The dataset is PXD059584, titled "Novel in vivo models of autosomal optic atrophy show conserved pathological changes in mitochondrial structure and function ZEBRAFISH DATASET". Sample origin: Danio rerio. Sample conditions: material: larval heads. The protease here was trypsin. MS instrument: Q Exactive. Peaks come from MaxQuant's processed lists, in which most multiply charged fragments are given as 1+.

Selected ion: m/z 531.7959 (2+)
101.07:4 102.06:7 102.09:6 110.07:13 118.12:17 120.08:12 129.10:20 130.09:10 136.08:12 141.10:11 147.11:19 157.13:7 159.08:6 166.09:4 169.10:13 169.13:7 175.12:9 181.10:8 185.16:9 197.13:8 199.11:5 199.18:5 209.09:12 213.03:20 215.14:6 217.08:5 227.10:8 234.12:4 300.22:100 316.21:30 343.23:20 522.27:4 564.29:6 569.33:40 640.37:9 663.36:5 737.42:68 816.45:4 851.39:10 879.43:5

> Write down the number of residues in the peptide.
A total of 10 residues.

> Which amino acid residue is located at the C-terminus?
Residue: lysine (K).

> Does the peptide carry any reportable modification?
Modifications to report: none.

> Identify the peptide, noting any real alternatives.
EPVPAPEPVK (0.99)

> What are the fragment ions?
102.06	a1+
129.10	y1-H2O+
130.09	y1-NH3+
147.11	y1+
199.11	a2+
209.09	b2-H2O+
227.10	b2+
343.23	y3+
569.33	y5+
640.37	y6+
737.42	y7+

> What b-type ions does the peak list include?
b2.

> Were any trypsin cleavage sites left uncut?
Zero.

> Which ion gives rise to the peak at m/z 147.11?
The peak at m/z 147.11 is the ion y1+, which here means the last residue (K), charge 1+.